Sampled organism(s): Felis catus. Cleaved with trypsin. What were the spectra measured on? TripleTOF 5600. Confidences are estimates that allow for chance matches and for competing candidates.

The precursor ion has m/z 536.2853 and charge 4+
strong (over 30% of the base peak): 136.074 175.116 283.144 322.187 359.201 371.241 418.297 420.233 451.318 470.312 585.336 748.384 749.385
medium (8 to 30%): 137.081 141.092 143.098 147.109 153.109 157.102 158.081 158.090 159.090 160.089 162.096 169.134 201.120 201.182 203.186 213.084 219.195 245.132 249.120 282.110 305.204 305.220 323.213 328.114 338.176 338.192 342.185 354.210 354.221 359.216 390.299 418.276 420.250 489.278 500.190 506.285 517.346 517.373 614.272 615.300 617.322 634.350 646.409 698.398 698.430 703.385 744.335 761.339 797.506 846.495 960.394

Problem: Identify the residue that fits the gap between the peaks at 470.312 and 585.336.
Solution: The residue matching the gap of 115.024 is aspartate (D), residue mass 115.027.

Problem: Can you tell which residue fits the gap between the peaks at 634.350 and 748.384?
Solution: The interval measures 114.034 and matches asparagine (N), residue mass 114.043.

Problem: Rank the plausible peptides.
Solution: [iTRAQ8plex]-NSQNPNSEAVVLDVPVR - 0.99

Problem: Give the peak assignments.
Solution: [(158.090, "y1-NH3"), (175.116, "y1"), (354.210, "y3-NH3"), (371.241, "y3"), (470.312, "y4"), (506.285, "b2"), (585.336, "y5"), (617.322, "b3-NH3"), (634.350, "b3"), (698.430, "y6"), (748.384, "b4")]

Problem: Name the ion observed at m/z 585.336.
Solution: That peak, m/z 585.336, is y5: the last 5 residues (DVPVR), charge 1+.

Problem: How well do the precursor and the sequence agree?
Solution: Calculated m/z: 536.2919; error: -12.2 ppm.

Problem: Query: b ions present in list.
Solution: b2, b3 and b4.

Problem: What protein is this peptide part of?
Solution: Integrin subunit alpha 2b (ITGA2B, A0ABI7ZM89), residues 807 to 823.